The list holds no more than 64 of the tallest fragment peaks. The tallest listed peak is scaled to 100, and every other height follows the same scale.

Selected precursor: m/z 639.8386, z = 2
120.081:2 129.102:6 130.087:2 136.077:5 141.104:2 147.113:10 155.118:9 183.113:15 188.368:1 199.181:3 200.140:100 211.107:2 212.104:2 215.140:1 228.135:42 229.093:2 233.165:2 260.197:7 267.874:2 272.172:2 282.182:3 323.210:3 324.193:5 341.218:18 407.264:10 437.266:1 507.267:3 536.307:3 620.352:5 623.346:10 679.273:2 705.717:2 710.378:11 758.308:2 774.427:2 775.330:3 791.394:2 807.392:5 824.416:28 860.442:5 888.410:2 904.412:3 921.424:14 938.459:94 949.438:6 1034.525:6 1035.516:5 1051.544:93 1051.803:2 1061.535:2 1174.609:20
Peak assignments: 147.113 (y1+); 260.197 (y2+); 407.264 (y3+); 536.307 (y4+); 623.346 (y5+); 710.378 (y6+); 824.416 (y7+); 938.459 (y8+); 1051.544 (y9+); 228.135 (b2+); 341.218 (b3+); 129.102 (y1-H2O+); 130.087 (y1-NH3+); 807.392 (y7-NH3+); 921.424 (y8-NH3+); 1034.525 (y9-NH3+); 211.107 (b2-NH3+); 323.210 (b3-H2O+); 324.193 (b3-NH3+); 200.140 (a2+); 229.093 (internal NN); 120.081 (Imm-F)
Suggested sequence: NLLNNSSEFLK [confident]
PTMs: none; Error: +0.8 ppm; Backbone bonds with an ion: 9 of 10; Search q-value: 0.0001; Neutral mass: 1277.663 Da

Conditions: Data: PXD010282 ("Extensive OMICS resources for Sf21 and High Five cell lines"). Organisms in this study: Spodoptera frugiperda and Trichoplusia ni. The sample: strain: High Five; material: cells; extract: tryptic peptides, high pH reversed-phase prefractionated; method: MaxQuant Andromeda peak list, HCD FTMS. The digesting enzyme was trypsin. Fragment m/z values are singly charged equivalents where a charge could be assigned, and as recorded otherwise.